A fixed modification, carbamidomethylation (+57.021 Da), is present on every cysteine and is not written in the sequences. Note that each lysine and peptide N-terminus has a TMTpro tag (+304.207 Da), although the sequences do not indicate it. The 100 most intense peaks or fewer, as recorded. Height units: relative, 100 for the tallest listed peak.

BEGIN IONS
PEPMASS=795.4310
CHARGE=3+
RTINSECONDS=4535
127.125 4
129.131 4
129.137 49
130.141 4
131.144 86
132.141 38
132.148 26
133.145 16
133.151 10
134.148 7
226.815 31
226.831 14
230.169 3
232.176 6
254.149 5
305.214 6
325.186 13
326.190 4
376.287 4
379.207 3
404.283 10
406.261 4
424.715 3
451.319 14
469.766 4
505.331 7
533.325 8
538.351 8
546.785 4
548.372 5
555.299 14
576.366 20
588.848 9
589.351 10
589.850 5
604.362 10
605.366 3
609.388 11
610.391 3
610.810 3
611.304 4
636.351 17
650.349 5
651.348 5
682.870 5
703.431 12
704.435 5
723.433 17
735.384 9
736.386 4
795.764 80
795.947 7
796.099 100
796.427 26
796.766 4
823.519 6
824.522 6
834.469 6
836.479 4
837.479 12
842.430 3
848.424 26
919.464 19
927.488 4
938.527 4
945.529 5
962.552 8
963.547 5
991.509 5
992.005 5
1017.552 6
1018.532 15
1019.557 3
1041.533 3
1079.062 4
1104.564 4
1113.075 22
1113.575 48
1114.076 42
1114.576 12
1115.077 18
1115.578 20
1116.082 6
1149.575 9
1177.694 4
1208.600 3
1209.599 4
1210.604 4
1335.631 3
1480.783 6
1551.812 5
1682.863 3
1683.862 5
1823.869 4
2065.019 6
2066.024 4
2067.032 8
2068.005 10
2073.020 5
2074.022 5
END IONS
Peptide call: VEAVMAGMDITPEREK
Assignment confidence: secure
Chemical formula: C90[13C]14H176N22[15N]4O32S2; Precursor error: -1.0 ppm; Intensity explained: 33%; Backbone bonds with an ion: 8 of 15; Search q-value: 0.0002; Observed mass: 2383.271 Da; Stretches of unproven order: A6-D9, I10-T11, P12-E15
Peak assignments: 131.144 reporter; 129.137 reporter; 132.141 reporter; 132.148 reporter; 576.366 a3; 133.145 reporter; 451.319 y1; 703.431 b4; 133.151 reporter; 404.283 b1; 604.362 b3; 589.351 y7 2+ iso1; 588.848 y7 2+; 533.325 b2; 962.552 y5; 134.148 reporter; 505.331 a2; 834.469 b5; 305.214 whole tag; 945.529 y5-NH3; 963.547 y5 iso1; 589.850 y7 2+ iso2; 704.435 b4 iso1; 129.131 reporter; 1209.599 b9 iso1; 376.287 a1; 130.141 reporter; 1210.604 b9 iso2; 127.125 reporter; 1208.600 b9; 605.366 b3 iso1

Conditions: enzyme=trypsin. Run on Orbitrap Fusion Lumos.